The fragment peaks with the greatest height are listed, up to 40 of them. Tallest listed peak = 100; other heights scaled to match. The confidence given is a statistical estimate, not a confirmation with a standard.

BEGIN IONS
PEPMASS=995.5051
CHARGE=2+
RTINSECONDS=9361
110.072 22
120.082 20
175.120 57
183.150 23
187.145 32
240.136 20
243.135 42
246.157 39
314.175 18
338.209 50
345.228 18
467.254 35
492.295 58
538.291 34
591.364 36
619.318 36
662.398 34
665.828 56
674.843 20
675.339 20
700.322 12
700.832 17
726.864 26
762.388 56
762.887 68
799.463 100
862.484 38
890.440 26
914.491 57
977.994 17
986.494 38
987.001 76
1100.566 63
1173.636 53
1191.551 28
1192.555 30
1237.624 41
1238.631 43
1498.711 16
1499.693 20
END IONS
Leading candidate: (-17.03)-QLLEASQHWDHAVFVAR 99%
Calculated mass: 1988.9857 Da | Explained intensity: 80% | Cleavages seen: 13 of 16 | Protein match: Aspartate dehydrogenase domain-containing protein (ASPDH, A6ND91) | Residues: 109-125 | Species: Homo sapiens | Measured neutral mass: 1988.996 Da | Residues whose order the peaks leave open: Q1-L3, S6-Q7
Assigned peaks: 110.072 imm H | 120.082 imm F | 175.120 y1 | 243.135 internal-LE | 246.157 y2 | 338.209 b3 | 345.228 y3 | 467.254 b4 | 492.295 y4 | 538.291 b5 | 591.364 y5 | 619.318 y10(2+) | 662.398 y6 | 674.843 y11-NH3(2+) | 675.339 y11-NH3(2+)+i | 700.322 b12(2+) | 726.864 y12(2+) | 762.388 y13(2+) | 762.887 y13(2+)+i | 799.463 y7 | 890.440 b8 | 914.491 y8 | 986.494 precursor-H2O(2+) | 987.001 precursor-NH3(2+) | 1100.566 y9 | 1191.551 b10 | 1192.555 b10+i | 1237.624 y10 | 1238.631 y10+i | 1498.711 b13

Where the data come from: The sample derives from Homo sapiens. Peptides were produced with trypsin as the protease. MS/MS fragmentation: HCD.